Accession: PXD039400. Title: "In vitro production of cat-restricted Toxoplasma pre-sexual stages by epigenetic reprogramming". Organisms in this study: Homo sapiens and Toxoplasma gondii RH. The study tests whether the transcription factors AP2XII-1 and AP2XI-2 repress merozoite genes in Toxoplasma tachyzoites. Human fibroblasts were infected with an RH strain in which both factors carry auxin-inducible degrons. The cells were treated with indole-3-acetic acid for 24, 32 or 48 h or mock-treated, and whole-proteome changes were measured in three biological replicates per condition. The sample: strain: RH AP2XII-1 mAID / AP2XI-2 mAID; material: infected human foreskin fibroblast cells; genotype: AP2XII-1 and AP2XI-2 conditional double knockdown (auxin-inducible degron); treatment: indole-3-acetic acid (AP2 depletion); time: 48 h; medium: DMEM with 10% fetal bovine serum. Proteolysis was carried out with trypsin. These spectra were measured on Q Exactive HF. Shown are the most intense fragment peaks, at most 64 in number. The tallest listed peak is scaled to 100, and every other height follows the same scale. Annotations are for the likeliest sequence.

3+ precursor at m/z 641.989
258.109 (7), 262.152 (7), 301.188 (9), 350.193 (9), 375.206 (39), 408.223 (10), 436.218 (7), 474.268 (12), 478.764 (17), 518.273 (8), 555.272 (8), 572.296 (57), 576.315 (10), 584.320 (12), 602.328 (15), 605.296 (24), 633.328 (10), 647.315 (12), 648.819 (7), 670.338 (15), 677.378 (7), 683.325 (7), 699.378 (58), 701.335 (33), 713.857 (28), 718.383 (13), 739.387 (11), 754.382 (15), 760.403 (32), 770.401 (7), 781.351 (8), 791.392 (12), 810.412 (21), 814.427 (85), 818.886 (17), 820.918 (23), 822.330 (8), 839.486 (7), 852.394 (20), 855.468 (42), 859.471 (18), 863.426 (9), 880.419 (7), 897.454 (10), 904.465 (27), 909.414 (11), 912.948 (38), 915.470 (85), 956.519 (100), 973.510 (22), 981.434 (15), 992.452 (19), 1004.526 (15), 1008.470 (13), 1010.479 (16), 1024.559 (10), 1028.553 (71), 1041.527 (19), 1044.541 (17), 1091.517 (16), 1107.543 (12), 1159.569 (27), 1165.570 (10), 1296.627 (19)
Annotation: y3+ +PMK 375.21, y5+ +TE 605.30, y6+ +I 718.38, y7++ +P 408.22, y9+ +GT 973.51, y10+ +A 1044.54, y11+ +D 1159.57, y12+ +H 1296.63, y12++ 648.82, y17++ 912.95, b8+ 880.42, b10+ +AG 1008.47, b11++ +T 555.27, y15-H2O++ 818.89, b11-H2O+ 1091.52
Putative IDs:
1. VGIEQTHDAGTPITEPMK, 99%
Formula: C82H134N22O29S
Matched intensity: 20%
Bonds covered: 10 of 17
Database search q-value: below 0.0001
Order not fixed by the main ion series: G2-T6, T14-E15, P16-K18